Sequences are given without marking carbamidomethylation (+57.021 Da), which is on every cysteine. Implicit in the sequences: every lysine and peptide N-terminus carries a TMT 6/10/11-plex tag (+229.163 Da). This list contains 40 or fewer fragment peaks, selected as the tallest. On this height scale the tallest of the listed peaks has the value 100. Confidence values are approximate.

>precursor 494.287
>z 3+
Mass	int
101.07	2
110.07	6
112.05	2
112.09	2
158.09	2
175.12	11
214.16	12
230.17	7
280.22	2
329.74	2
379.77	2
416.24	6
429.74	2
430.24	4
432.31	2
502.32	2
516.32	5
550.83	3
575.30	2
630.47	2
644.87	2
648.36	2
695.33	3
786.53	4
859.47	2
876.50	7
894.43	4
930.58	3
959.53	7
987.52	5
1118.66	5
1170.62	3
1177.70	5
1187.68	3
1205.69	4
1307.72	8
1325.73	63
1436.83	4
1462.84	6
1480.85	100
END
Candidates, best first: {"KAQGSTSSTR": "99%"}
Theoretical neutral mass: 1479.8411 Da
Explained intensity: 53%
Protein match: Tyrosine-protein phosphatase non-receptor type substrate 1 (SIRPA, P78324)
Residues: 400-409
Protein's organism: Homo sapiens
Observed mass: 1479.839 Da
Stretches of unproven order: G4-S5
Fragment assignments: precursor at 1480.85; y(1) at 175.12; whole tag at 230.17; b(7) at 1118.66; a(8) at 1177.70; b(6)^2+ at 516.32; b(3) at 786.53; b(8) at 1205.69; y(9) at 894.43; y(7) at 695.33; b(5) at 930.58; b(8)-H2O at 1187.68; b(7)-H2O^2+ at 550.83; y(1)-NH3 at 158.09; imm Q at 101.07; a(2) at 630.47; b(2)^2+ at 329.74; imm R-NH3 at 112.09; b(9)-H2O^2+ at 644.87

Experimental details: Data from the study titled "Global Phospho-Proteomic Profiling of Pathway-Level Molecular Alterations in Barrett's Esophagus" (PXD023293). Species: Homo sapiens. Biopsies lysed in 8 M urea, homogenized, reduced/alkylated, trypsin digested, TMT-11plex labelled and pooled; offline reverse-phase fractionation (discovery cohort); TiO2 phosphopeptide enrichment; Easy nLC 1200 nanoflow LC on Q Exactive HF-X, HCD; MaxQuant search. The proteins had been digested by trypsin. Acquired on Q Exactive HF-X. The peak lists were processed by MaxQuant, which moves fragments of known charge to their 1+ m/z.